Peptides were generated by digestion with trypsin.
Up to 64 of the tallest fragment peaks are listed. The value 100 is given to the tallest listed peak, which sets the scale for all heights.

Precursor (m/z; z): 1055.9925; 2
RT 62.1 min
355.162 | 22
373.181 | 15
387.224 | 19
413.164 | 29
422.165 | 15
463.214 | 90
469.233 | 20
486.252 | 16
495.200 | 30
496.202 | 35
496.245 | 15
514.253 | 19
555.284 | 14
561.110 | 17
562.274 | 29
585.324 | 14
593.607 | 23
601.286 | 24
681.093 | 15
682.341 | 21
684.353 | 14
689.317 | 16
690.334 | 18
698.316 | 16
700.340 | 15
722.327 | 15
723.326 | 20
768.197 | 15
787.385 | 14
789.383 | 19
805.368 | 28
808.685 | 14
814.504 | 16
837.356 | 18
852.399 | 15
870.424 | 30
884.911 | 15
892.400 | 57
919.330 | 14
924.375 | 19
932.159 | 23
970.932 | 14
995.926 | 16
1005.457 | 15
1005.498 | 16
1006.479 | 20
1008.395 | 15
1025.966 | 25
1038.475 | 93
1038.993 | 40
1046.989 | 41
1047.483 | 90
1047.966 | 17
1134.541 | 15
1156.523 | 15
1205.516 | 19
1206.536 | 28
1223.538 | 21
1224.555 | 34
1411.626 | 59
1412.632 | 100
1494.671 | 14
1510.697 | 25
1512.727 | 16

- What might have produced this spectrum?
  IGDDLSVSTW(diox)LSDGAVAGC(cam)R (very likely)

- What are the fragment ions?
  387.224 is int LSVS | 463.214 is y4 | 496.245 is b5-H2O | 514.253 is b5 | 562.274 is y5 | 601.286 is b6 | 682.341 is b7-H2O | 690.334 is y7 | 700.340 is b7 | 787.385 is b8 | 805.368 is y8 | 870.424 is b9-H2O | 892.400 is y9 | 970.932 is y18 2+ | 1005.498 is y10 | 1046.989 is p-H2O 2+ | 1047.483 is p-NH3 2+ | 1205.516 is y11-H2O | 1206.536 is y11-NH3 | 1223.538 is y11 | 1411.626 is y13 | 1412.632 is y13 M+1 | 1510.697 is y14

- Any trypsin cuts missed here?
  Count: 0.

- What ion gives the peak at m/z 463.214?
  It is y4 at m/z 463.214: the last 4 residues (AGCR), charge 1+.

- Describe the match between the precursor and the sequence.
  Calc. m/z 1055.9891, error +3.2 ppm.

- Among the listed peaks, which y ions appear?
  y4, y5, y7, y8, y9, y10, y11, y13, y14 and y18.